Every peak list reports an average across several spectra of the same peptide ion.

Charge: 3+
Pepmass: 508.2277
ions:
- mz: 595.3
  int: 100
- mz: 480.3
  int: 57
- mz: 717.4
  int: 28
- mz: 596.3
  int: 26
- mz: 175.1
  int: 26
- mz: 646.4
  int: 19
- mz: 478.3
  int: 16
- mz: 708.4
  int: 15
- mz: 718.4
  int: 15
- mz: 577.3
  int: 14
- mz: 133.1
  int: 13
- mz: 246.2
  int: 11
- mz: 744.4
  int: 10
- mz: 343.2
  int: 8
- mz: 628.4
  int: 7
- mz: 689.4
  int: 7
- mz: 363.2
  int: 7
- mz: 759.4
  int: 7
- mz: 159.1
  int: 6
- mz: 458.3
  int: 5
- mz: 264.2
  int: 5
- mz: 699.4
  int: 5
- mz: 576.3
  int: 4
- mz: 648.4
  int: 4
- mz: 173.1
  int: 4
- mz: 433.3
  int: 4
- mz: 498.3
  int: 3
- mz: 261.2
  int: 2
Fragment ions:
175.1	y1
246.2	y2
480.3	y4
577.3	y5-H2O
595.3	y5
596.3	y5 M+1
646.4	b7-H3PO4
708.4	y6
717.4	b8-H3PO4 or y13-H2O(2+)
744.4	b7
Top hit: APS(ph)HGVDAIDSFAR
Reliability: 99%
Theoretical neutral mass: 1521.6613 Da
Explained intensity: 71%
Bonds covered: 6 of 13
Residues whose order the peaks leave open: A1-D7, S11-F12

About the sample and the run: Origin (species): Zea mays. Fragmented by HCD. Fragments were measured at unit resolution, so match them within 0.5 m/z.